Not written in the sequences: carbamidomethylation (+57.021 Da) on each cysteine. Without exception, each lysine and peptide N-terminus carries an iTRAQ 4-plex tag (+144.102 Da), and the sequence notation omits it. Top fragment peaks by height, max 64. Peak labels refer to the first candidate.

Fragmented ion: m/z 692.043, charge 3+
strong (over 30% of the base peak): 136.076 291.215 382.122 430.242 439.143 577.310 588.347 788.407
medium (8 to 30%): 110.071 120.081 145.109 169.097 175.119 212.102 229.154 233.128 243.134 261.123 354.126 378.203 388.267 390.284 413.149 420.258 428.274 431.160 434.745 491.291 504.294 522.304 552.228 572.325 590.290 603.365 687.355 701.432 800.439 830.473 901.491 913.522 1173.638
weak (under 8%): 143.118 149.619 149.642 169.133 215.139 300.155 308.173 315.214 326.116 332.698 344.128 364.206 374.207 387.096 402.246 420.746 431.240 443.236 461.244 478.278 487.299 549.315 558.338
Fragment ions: {"immonium H": 110.071, "immonium F": 120.081, "immonium Y": 136.076, "whole tag": 145.109, "y1": 291.215, "b2": 315.214, "int(LPY)": 374.207, "a3": 402.246, "y2": 428.274, "b3": 430.242, "a4": 549.315, "y4": 572.325, "b4": 577.310, "y5": 687.355, "b6": 788.407, "y6": 800.439, "b7": 901.491, "y7": 913.522, "y9": 1173.638}
Assignment: GLDFPNLPYLIDGSHK (prob. 0.99)
Monoisotopic mass: 2073.1139 Da | Matched intensity: 38% | Backbone bonds with an ion: 11 of 15 | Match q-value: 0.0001 | Measured neutral mass: 2073.107 Da | Order not fixed by the main ion series: G1-L2, P5-N6, P8-Y9, G13-S14

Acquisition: The biological source of the sample is Mus musculus. Sample details: material: sperm; itraq mix: Cmtm4 knockout and wild type. Enzyme used for proteolysis: trypsin. Mass spectrometer used: Q Exactive.